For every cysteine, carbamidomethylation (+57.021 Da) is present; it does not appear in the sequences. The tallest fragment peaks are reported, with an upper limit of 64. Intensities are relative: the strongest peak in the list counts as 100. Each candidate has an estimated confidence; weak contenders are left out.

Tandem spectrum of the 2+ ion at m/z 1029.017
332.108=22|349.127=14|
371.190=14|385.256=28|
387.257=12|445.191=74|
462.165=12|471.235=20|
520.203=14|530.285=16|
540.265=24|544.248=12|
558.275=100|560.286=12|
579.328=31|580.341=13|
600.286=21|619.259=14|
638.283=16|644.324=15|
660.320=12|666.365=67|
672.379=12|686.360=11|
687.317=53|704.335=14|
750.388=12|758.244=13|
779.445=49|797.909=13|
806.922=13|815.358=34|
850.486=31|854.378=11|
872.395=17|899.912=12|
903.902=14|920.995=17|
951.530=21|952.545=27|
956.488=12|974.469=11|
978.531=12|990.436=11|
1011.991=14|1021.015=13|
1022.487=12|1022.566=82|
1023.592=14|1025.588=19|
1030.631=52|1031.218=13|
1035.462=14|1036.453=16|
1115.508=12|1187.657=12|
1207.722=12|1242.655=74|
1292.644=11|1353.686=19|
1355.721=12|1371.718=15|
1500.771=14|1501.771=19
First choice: SEDLLEQGYATALSGHPLR
Confidence in the match: firm
Other contenders: nothing close
Monoisotopic mass: 2056.0225 Da; Explained intensity: 54%; Organism: Homo sapiens; Residues the ladder does not order: S1-D3, G15-H16, P17-R19
Matched peaks:
332.108=22 [b3]|349.127=14 [?]|
371.190=14 [int(LEQ)]|385.256=28 [y3]|
387.257=12 [?]|445.191=74 [b4]|
462.165=12 [?]|471.235=20 [?]|
520.203=14 [?]|530.285=16 [?]|
540.265=24 [b5-H2O]|544.248=12 [?]|
558.275=100 [b5]|560.286=12 [?]|
579.328=31 [y5]|580.341=13 [?]|
600.286=21 [?]|619.259=14 [?]|
638.283=16 [?]|644.324=15 [?]|
660.320=12 [?]|666.365=67 [y6]|
672.379=12 [?]|686.360=11 [?]|
687.317=53 [b6]|704.335=14 [?]|
750.388=12 [y14 2+]|758.244=13 [?]|
779.445=49 [y7]|797.909=13 [y15-H2O 2+]|
806.922=13 [y15 2+]|815.358=34 [?]|
850.486=31 [y8]|854.378=11 [b8-H2O]|
872.395=17 [b8]|899.912=12 [?]|
903.902=14 [?]|920.995=17 [?]|
951.530=21 [y9]|952.545=27 [?]|
956.488=12 [?]|974.469=11 [?]|
978.531=12 [?]|990.436=11 [?]|
1011.991=14 [?]|1021.015=13 [?]|
1022.487=12 [?]|1022.566=82 [y10]|
1023.592=14 [?]|1025.588=19 [?]|
1030.631=52 [?]|1031.218=13 [?]|
1035.462=14 [b9]|1036.453=16 [?]|
1115.508=12 [?]|1187.657=12 [?]|
1207.722=12 [?]|1242.655=74 [y12]|
1292.644=11 [?]|1353.686=19 [y13-NH3]|
1355.721=12 [?]|1371.718=15 [?]|
1500.771=14 [?]|1501.771=19 [?]

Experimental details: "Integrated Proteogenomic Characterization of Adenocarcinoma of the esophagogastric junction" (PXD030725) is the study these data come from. Taxonomy: Homo sapiens. The peptides come from proteins digested with trypsin. Measurements were performed with autoflex as the instrument.